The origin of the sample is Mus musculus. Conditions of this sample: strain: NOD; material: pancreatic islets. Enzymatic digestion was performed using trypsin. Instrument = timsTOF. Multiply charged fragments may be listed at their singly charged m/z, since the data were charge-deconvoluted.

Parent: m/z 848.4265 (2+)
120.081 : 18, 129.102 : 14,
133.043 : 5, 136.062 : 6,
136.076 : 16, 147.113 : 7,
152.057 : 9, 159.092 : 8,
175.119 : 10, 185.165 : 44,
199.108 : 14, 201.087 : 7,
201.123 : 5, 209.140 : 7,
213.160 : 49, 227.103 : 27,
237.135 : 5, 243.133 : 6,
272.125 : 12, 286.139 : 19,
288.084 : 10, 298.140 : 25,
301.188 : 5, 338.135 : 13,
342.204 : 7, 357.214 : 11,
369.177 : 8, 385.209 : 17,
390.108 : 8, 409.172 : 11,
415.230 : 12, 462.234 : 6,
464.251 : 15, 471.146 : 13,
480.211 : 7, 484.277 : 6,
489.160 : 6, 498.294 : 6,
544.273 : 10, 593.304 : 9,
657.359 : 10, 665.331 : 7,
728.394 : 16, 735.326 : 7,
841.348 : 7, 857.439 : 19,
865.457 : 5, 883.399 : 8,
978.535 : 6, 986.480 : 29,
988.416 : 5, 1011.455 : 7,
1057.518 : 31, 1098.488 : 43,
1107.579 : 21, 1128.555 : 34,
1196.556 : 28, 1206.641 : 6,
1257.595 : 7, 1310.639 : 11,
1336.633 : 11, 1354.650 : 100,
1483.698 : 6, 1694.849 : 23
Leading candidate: VLEPEAAEEALENGPK
ID confidence: 99%
Precursor mass error: +1.3 ppm; Matched intensity: 55%; Backbone bonds with an ion: 13 of 15; Order not fixed by the main ion series: V1-L2, G14-P15
Matched peaks: 147.113: y1+, 301.188: y3+, 415.230: y4+, 544.273: y5+, 657.359: y6+, 728.394: y7+, 857.439: y8+, 986.480: y9+, 1057.518: y10+, 1128.555: y11+, 1257.595: y12+, 1354.650: y13+, 1483.698: y14+, 213.160: b2+, 342.204: b3+, 129.102: y1-H2O+, 1336.633: y13-H2O+, 185.165: a2+, 199.108: EP-CO internal, 201.087: EA internal, 227.103: EP internal, 243.133: LE internal, 272.125: EAA internal, 298.140: PEA internal, 369.177: PEAA internal